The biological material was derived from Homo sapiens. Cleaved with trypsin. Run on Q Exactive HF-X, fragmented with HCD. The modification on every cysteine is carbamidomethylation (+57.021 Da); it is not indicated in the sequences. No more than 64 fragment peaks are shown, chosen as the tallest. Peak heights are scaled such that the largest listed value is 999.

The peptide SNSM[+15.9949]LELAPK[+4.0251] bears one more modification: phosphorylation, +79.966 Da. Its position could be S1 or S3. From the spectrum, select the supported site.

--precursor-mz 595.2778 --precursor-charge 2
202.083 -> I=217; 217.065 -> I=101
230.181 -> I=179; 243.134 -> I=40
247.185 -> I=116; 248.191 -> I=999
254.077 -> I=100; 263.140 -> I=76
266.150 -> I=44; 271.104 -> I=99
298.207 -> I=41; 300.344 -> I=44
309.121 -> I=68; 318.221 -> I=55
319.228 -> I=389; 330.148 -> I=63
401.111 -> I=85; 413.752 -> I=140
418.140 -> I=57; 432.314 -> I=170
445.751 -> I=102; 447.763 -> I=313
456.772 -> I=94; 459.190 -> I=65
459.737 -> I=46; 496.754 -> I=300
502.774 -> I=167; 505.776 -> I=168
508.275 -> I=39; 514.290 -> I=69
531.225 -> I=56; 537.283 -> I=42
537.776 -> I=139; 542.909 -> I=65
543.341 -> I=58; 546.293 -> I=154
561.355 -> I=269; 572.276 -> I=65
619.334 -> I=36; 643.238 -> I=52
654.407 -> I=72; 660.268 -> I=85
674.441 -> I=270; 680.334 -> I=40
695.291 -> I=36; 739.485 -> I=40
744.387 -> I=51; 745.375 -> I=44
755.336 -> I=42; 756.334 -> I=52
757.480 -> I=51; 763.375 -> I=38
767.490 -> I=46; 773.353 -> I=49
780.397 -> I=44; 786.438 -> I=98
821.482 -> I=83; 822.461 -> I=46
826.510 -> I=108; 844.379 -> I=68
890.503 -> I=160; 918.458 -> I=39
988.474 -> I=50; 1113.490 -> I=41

With the modification at S3, the peptide reads SNS[+79.9663]M[+15.9949]LELAPK[+4.0251]. Modification at S3 explains b2 at 202.083 and y8 at 988.474; modification at S1 does not.

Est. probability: 0.99
Interpreted peaks:
202.08  b2
230.18  y2-H2O
243.13  internal LE
248.19  y2
271.10  b3-H3PO4
319.23  y3
418.14  b4-H3PO4
432.31  y4
445.75  y8-H3PO4++
502.77  y9-H3PO4++
531.23  b5-H3PO4
543.34  y5-H2O
546.29  parent-H3PO4++
561.36  y5
660.27  b6-H3PO4
674.44  y6
757.48  y7-CH4SO
773.35  b7-H3PO4
821.48  y7
890.50  y8-H3PO4
988.47  y8